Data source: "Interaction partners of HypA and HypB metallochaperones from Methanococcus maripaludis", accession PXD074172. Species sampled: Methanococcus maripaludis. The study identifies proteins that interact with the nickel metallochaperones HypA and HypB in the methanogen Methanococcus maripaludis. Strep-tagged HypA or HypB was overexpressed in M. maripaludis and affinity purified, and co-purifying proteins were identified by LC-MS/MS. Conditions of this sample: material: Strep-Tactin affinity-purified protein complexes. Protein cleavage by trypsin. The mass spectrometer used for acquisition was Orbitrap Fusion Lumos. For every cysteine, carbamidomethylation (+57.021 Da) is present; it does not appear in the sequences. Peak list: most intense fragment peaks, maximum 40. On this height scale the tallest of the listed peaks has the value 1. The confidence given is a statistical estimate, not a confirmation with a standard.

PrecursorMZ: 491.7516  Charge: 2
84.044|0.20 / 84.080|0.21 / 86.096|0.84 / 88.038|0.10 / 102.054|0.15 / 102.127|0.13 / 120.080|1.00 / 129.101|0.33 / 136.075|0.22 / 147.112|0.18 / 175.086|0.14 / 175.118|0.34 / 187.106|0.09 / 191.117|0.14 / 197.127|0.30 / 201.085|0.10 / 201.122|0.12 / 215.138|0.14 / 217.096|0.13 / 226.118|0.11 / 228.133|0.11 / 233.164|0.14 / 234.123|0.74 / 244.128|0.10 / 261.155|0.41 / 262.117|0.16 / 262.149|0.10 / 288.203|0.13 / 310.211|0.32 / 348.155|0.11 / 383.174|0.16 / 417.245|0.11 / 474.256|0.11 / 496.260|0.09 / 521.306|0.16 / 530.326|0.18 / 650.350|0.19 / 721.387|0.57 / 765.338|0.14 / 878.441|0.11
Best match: NFAEFLNK (high)
Molecular formula: C46H67N11O13 | Theoretical neutral mass: 981.4920 Da | Mass error: -3.4 ppm | Bonds covered: 5 of 7 | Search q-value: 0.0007 | Neutral mass: 981.489 Da | Order not shown by the fragments: N1-F2, F5-L6
Interpreted peaks:
120.080  imm. F
86.096  imm. L/I
234.123  a2
721.387  y6
261.155  y2
129.101  y1-H2O
84.080  imm. K-NH3
84.044  imm. E-H2O
650.350  y5
147.112  y1
262.117  b2
521.306  y4
102.054  imm. E
348.155  int. FAE
228.133  int. LN
244.128  y2-NH3
201.085  int. AE